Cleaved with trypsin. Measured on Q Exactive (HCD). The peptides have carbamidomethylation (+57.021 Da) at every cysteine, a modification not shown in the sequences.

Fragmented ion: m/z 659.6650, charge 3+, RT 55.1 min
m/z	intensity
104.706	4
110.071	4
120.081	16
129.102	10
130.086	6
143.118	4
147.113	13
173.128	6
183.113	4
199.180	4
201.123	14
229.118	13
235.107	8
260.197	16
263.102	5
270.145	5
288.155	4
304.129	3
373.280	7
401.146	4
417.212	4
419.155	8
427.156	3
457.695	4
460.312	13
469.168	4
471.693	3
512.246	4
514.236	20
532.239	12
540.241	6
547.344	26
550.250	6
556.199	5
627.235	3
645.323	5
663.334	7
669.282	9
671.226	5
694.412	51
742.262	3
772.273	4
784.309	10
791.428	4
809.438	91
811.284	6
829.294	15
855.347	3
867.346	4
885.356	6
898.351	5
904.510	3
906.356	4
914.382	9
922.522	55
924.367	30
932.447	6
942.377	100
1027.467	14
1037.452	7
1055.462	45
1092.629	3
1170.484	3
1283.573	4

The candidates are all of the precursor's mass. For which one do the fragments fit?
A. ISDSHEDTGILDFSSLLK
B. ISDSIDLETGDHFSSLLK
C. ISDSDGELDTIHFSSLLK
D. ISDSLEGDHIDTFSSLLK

Candidate A.

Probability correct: 99%
Fragment annotation: 942.377 -> b9 | 809.438 -> y7 | 922.522 -> y8 | 694.412 -> y6 | 1055.462 -> b10 | 924.367 -> b9-H2O | 547.344 -> y5 | 120.081 -> Imm-F | 260.197 -> y2 | 201.123 -> b2 | 1027.467 -> a10 | 229.118 -> internal LD | 147.113 -> y1 | 460.312 -> y4 | 129.102 -> y1-H2O | 784.309 -> b7 | 914.382 -> a9 | 669.282 -> b6 | 235.107 -> internal FS | 1037.452 -> b10-H2O | 373.280 -> y3 | 885.356 -> b8 | 932.447 -> y17²⁺ | 540.241 -> b5 | 130.086 -> y1-NH3 | 173.128 -> a2 | 263.102 -> internal DF | 183.113 -> b2-H2O | 867.346 -> b8-H2O | 791.428 -> y7-H2O | 110.071 -> Imm-H | 288.155 -> a3 | 512.246 -> a5 | 469.168 -> internal DSHE | 1283.573 -> b12 | 1092.629 -> y10 | 427.156 -> internal SDSH | 471.693 -> b9²⁺ | 904.510 -> y8-H2O